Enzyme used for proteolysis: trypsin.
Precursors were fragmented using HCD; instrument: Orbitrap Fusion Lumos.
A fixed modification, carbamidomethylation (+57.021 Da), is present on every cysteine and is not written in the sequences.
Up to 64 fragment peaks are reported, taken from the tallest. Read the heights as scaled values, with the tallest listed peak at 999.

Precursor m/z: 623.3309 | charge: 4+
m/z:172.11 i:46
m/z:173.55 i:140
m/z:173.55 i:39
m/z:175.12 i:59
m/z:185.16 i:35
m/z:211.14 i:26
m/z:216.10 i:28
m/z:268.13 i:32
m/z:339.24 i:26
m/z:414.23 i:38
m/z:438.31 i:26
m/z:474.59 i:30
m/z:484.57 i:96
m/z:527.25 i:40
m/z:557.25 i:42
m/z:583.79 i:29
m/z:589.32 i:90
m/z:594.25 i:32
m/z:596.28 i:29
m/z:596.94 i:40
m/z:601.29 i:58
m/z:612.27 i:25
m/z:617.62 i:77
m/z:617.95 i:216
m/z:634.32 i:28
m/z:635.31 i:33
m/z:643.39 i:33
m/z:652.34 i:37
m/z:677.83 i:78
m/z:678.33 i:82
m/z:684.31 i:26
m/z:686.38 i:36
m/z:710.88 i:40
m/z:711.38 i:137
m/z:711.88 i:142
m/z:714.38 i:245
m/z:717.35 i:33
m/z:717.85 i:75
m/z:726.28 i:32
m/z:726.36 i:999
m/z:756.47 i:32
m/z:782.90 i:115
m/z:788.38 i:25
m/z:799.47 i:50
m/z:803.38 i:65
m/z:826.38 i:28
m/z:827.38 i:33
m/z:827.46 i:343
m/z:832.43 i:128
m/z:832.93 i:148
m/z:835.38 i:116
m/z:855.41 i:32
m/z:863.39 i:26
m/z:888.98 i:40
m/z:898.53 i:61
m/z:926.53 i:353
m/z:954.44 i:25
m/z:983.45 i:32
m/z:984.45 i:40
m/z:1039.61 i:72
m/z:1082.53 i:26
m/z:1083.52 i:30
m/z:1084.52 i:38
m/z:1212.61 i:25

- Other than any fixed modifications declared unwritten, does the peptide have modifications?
  None to report.

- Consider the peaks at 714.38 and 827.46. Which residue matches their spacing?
  Here the gap is 113.08, a match for leucine or isoleucine (L/I) with its residue mass of 113.08.

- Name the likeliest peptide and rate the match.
  IRDESIIVIPSTLAFMDSGNRR [99%]

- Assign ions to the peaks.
  175.12 y1 | 589.32 y5 | 835.38 y7 | 527.25 y9²⁺ | 583.79 y10²⁺ | 634.32 y11²⁺ | 677.83 y12²⁺ | 726.36 y13²⁺ | 484.57 y13³⁺ | 782.90 y14²⁺ | 832.43 y15²⁺ | 888.98 y16²⁺ | 601.29 b5 | 714.38 b6 | 827.46 b7 | 414.23 b7²⁺ | 926.53 b8 | 1039.61 b9 | 717.35 y13-H2O²⁺ | 717.85 y13-NH3²⁺ | 686.38 a6 | 799.47 a7 | 898.53 a8 | 211.14 int. IP | 678.33 y12²⁺ 13C | 832.93 y15²⁺ 13C